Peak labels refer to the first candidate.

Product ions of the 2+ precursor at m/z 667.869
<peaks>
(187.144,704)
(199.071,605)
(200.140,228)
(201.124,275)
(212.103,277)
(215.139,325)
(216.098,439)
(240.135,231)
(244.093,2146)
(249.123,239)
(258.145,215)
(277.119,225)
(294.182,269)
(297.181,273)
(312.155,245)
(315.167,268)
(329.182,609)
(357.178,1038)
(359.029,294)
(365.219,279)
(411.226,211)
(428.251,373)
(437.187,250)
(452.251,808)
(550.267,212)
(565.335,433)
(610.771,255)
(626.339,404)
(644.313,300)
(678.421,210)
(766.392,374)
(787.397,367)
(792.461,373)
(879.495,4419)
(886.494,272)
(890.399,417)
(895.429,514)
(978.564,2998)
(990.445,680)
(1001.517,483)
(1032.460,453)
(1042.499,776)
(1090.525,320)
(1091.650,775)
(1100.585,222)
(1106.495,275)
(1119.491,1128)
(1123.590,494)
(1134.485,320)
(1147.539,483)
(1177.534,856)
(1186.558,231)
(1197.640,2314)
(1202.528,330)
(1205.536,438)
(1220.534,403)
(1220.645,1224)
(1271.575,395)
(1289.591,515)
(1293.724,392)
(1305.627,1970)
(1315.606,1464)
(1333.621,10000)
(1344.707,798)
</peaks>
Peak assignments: 216.10 a3 | 244.09 b3 | 294.18 y2 | 315.17 internal-SNI | 329.18 a4 | 357.18 b4 | 365.22 y3 | 428.25 internal-SNIL | 452.25 y4 | 565.34 y5 | 678.42 y6 | 792.46 y7 | 879.50 y8 | 978.56 y9 | 1091.65 y10
Putative peptide: N(deam)GALVSNILSAFK, highly likely, 95%
PTMs: deamidation on N1
Explained intensity: 31%
Protein's organism: Saccharomyces cerevisiae
Neutral mass: 1333.723 Da
Residues the ladder does not order: N1-A3, F12-K13

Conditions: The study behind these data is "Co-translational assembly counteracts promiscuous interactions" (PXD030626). Sampled organism(s): Saccharomyces cerevisiae. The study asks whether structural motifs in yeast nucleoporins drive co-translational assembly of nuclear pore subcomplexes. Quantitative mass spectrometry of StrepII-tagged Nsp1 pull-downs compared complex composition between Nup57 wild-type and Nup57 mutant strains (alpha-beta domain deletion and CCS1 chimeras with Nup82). The sample: material: affinity pull-down eluate. Cleavage enzyme: trypsin. Measured on Orbitrap Fusion Lumos. The software merged each recognised isotope cluster into one peak at charge 1.